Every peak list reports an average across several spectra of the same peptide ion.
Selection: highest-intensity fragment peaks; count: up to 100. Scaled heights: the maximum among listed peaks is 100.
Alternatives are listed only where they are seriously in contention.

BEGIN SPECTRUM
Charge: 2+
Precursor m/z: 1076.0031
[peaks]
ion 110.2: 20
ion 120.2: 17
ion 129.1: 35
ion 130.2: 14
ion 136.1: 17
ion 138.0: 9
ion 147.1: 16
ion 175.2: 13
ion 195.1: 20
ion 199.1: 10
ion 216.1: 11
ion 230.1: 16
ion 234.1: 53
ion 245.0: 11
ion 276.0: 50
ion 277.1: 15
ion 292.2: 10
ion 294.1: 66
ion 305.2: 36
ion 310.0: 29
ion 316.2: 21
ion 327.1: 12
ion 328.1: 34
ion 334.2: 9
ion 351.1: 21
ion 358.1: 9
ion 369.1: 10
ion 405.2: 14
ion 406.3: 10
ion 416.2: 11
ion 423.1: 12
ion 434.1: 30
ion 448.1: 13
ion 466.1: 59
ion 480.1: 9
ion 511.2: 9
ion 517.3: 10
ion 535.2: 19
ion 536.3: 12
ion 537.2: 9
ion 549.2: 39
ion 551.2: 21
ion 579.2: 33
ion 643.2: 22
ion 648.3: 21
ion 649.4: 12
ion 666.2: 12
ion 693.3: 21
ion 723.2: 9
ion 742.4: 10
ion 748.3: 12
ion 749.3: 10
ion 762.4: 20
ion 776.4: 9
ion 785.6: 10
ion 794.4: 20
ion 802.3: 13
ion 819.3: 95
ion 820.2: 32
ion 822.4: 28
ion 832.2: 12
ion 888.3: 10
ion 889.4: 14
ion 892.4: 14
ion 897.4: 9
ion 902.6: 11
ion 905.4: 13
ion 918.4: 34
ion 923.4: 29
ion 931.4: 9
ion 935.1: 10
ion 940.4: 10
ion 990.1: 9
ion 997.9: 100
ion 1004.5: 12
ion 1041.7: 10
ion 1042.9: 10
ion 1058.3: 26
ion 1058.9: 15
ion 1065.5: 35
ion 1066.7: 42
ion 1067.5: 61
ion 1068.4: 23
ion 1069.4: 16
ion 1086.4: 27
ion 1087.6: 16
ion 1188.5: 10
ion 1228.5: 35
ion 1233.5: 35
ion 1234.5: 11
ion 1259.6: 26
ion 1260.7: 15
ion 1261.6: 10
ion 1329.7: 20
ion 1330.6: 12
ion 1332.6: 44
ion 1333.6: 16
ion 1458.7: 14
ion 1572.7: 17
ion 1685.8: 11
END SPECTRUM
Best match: GVHGDLNETYFVGNVDEASK (confidence 99%)
Modifications: none
Explained intensity: 61%
Residues whose order the peaks leave open: G1-V2
Peak assignments: 997.9 = y(18)++; 819.3 = y(8); 294.1 = b(3); 466.1 = b(5); 234.1 = y(2); 276.0 = b(3)-H2O; 1332.6 = b(12); 1066.7 = p-H2O++; 549.2 = y(5); 305.2 = y(3); 1228.5 = y(11); 1233.5 = b(11); 1065.5 = y(10); 129.1 = a(2); 918.4 = y(9); 579.2 = b(6); 820.2 = y(8) M+1; 434.1 = y(4); 923.4 = b(9); 822.4 = b(8); 1086.4 = b(10); 648.3 = y(6); 693.3 = b(7); 551.2 = a(6); 351.1 = b(4); 1329.7 = y(12); 794.4 = a(8); 762.4 = y(7); 1572.7 = y(14); 136.1 = imm Y; 1087.6 = b(10) M+1; 147.1 = y(1); 1333.6 = b(12) M+1; 1458.7 = y(13); 905.4 = b(9)-H2O; 448.1 = b(5)-H2O; 802.3 = y(8)-NH3; 1330.6 = y(12) M+1; 1234.5 = b(11) M+1; 416.2 = y(4)-H2O; 1685.8 = y(15); 216.1 = y(2)-H2O

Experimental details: Sampled organism(s): Zea mays. The technique used to fragment the peptides was HCD. Fragment tolerance: 0.5 m/z.